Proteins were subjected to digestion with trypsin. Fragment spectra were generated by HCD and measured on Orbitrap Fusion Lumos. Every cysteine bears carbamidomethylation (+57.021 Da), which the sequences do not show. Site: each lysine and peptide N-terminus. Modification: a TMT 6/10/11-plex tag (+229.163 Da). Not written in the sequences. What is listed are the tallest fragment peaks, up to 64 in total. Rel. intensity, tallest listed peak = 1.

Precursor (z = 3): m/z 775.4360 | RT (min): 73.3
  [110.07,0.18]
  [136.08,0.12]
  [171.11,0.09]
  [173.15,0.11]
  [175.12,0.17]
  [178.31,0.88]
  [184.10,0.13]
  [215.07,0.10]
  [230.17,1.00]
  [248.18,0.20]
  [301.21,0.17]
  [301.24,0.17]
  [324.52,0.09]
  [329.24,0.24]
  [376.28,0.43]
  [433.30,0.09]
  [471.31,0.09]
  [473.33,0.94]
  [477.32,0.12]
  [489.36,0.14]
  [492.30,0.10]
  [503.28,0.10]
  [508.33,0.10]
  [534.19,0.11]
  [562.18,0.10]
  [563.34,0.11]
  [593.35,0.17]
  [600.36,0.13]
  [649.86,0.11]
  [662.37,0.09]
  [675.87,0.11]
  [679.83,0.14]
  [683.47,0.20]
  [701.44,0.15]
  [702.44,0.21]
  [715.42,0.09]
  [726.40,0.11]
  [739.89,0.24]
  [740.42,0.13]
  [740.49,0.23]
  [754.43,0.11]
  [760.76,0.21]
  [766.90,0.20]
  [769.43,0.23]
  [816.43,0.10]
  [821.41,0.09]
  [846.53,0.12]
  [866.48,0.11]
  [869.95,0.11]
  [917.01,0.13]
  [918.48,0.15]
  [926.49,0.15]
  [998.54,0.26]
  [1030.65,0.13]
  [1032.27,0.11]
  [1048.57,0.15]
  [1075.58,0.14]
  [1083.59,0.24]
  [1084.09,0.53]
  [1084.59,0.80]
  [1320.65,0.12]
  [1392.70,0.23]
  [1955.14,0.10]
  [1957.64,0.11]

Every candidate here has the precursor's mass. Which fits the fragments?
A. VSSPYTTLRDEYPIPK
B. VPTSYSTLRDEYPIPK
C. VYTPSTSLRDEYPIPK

Chosen: C (VYTPSTSLRDEYPIPK). For the b and y ions, the match counts are 11 for A, 10 for B and 14 for C.

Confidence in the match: 0.99
Marked peaks: imm. Y 136.08; whole tag 230.17; a1 301.24; b1 329.24; y1 376.28; y2 473.33; b2 492.30; b3 593.35; y4 683.47; b11^2 739.89; parent-18^3 769.43; b12^2 821.41; y5 846.53; y13^2 866.48; b13^2 869.95; y14^2 917.01; b14^2 926.49; y15^2 998.54